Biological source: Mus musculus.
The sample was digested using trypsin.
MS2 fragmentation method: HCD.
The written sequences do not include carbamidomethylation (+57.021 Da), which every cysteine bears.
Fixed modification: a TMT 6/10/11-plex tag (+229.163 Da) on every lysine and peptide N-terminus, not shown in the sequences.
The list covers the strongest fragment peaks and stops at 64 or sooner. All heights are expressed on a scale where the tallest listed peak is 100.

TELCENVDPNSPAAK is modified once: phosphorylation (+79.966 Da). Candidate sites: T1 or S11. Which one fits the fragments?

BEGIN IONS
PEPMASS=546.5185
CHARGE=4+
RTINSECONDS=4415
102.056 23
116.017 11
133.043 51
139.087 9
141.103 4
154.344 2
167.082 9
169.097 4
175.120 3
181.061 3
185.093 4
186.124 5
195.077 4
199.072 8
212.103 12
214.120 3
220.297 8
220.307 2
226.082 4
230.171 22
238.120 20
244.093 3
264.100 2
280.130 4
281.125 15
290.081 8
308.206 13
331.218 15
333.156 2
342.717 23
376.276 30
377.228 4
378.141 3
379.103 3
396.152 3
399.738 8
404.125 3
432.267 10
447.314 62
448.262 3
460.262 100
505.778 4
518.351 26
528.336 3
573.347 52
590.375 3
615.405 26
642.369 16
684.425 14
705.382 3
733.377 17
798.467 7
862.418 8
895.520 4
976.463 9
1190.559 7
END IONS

The fragment evidence, b2+ at 460.262, b3+ at 573.347 and b4+ at 733.377, agrees with S11 but not with T1. Modified at S11: TELCENVDPNS(+79.97)PAAK.

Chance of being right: 99%
Peak identities: 460.262 is b2+, 447.314 is y2+, 573.347 is b3+, 133.043 is immonium C(cam), 376.276 is y1+, 518.351 is y3+, 615.405 is y4+, 102.056 is immonium E, 342.717 is y5-H3PO4++, 230.171 is intact tag, 733.377 is b4+, 331.218 is b1+, 684.425 is y5-H3PO4+, 308.206 is y4++, 212.103 is internal PN, 432.267 is a2+, 976.463 is b6+, 862.418 is b5+, 399.738 is y6-H3PO4++, 290.081 is internal CE, 1190.559 is b8+, 798.467 is y6-H3PO4+, 186.124 is internal NV-CO, 169.097 is internal PA, 505.778 is y8-H3PO4++, 141.103 is internal PA-CO, 895.520 is y7-H3PO4+, 226.082 is internal EN-H2O, 379.103 is internal PNS(+79.97), 244.093 is internal EN, 705.382 is a4+, 214.120 is internal NV, 404.125 is internal CEN, 448.262 is y7-H3PO4++